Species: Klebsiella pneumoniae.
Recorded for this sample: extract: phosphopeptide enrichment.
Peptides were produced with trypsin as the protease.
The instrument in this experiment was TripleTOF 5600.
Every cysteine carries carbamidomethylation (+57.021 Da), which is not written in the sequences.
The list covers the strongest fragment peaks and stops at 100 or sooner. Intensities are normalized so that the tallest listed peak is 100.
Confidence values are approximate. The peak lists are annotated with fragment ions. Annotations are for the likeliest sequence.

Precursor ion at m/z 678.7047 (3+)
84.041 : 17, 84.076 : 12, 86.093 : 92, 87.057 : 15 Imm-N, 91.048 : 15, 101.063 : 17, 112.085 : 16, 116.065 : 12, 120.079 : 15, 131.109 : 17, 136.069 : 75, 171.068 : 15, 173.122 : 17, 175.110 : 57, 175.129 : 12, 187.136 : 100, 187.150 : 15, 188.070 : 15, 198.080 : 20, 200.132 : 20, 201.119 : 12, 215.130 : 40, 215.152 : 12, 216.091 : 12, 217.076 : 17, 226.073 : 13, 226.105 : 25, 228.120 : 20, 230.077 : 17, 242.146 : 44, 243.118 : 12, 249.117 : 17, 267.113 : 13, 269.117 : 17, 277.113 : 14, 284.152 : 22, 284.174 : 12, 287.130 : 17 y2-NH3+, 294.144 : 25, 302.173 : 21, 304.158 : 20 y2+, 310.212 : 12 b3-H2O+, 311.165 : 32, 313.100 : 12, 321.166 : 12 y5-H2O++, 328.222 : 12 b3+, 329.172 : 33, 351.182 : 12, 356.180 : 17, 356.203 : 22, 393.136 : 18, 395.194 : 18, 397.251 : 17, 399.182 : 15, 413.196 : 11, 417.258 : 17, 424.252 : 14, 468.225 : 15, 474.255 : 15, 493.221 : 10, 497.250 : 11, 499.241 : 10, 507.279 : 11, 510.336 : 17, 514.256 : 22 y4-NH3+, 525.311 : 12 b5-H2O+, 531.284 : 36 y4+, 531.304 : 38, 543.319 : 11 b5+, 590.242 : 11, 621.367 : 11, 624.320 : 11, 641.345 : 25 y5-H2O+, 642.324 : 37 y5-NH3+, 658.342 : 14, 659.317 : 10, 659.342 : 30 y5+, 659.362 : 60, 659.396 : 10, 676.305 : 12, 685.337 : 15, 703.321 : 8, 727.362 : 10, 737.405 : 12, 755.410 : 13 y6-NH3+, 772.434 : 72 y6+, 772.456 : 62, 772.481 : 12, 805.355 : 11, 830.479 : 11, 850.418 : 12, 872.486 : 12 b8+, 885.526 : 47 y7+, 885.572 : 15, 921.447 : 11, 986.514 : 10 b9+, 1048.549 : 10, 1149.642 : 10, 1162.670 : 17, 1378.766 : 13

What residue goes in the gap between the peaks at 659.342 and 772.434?
The residue matching the gap of 113.092 is leucine or isoleucine (L/I), residue mass 113.084.

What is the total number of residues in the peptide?
Peptide length = 17 residues.

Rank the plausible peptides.
TILQSITDNYLLQNIER, confident, 99%

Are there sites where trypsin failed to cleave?
The peptide contains none.

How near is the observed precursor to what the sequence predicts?
The deviation from the calculated m/z of 678.7004 is +6.4 ppm.

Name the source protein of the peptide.
Polysaccharide biosynthesis tyrosine autokinase (FME62_08625, A0AAW9UUP7), residues 244 to 260 (shared; other genes: 1).

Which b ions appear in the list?
b3, b5, b8 and b9.